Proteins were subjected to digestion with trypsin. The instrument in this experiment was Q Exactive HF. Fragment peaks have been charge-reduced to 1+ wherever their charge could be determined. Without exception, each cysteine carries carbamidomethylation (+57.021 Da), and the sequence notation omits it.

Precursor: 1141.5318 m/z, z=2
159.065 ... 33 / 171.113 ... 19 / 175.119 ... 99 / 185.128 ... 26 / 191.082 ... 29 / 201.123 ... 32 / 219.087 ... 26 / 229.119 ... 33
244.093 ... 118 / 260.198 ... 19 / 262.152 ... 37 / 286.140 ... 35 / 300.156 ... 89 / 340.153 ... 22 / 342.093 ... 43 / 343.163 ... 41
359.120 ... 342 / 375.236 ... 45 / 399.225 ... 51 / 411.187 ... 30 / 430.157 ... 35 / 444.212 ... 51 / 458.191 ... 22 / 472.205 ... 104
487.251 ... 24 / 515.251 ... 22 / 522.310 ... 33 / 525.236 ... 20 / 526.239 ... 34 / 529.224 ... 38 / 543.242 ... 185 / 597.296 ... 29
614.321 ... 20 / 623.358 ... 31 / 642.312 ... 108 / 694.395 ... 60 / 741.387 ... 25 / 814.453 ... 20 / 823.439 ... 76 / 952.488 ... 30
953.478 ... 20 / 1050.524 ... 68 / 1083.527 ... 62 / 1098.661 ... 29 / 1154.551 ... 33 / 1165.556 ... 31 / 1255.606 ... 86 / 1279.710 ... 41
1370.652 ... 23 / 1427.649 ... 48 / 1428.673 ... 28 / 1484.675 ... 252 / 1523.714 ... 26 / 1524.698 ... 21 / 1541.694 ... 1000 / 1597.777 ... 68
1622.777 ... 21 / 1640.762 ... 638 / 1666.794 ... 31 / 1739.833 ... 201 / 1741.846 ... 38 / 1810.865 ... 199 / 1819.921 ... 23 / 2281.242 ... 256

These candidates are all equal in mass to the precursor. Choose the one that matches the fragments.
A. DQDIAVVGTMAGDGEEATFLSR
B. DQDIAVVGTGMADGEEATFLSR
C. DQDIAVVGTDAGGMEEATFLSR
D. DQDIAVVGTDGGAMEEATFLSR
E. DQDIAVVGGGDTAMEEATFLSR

The peptide is DQDIAVVGGGDTAMEEATFLSR (E). Per candidate, the matched b and y ions number 19 for A, 19 for B, 20 for C, 21 for D and 23 for E.

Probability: 99%
Interpreted peaks:
171.11  internal-AV
175.12  y1
185.13  internal-IA
201.12  internal-LS
229.12  internal-DI
244.09  b2
262.15  y2
300.16  internal-DIA
342.09  b3-NH3
359.12  b3
375.24  y3
399.23  internal-DIAV
444.21  a4
472.21  b4
515.25  a5
522.31  y4
525.24  b5-H2O
543.24  b5
614.32  a6
623.36  y5
642.31  b6
694.40  y6
741.39  b7
823.44  y7
952.49  y8
953.48  y19-H2O 2+
1083.53  y9
1154.55  y10
1255.61  y11
1427.65  y13
1484.68  y14
1541.69  y15
1622.78  y16-H2O
1640.76  y16
1739.83  y17
1810.87  y18